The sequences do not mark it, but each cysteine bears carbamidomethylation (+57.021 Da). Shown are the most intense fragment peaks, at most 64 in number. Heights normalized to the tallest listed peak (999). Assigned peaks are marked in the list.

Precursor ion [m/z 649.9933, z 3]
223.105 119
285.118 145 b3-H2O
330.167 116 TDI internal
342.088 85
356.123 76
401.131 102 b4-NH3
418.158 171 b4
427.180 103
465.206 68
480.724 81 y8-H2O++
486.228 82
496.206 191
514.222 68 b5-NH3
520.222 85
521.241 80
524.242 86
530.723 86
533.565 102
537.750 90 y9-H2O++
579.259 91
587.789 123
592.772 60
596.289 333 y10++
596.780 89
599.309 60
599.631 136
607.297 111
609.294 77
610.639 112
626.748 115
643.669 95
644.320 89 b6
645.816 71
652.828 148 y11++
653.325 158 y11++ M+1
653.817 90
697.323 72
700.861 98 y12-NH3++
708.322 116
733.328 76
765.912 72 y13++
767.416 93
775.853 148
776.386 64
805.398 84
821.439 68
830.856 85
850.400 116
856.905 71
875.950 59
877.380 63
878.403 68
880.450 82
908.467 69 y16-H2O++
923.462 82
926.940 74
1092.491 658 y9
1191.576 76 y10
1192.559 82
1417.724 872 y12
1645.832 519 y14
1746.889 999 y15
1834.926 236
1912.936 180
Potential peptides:
  NSTDIILVNTNDKTEDR	90%
Molecular formula: C79H134N24O33
Monoisotopic mass: 1946.9545 Da
Share of listed intensity explained: 53%
Cleavages seen: 7 of 16
Organism: Flavobacterium johnsoniae
Residues the ladder does not order: N1-S2, N9-R17

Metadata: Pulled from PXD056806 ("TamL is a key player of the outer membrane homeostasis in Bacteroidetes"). Species of origin: Flavobacterium johnsoniae. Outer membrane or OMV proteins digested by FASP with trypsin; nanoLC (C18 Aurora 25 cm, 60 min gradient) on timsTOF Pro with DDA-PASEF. The sample: medium: CYE medium. The protein sample was treated with trypsin for digestion. Data acquired on timsTOF Pro.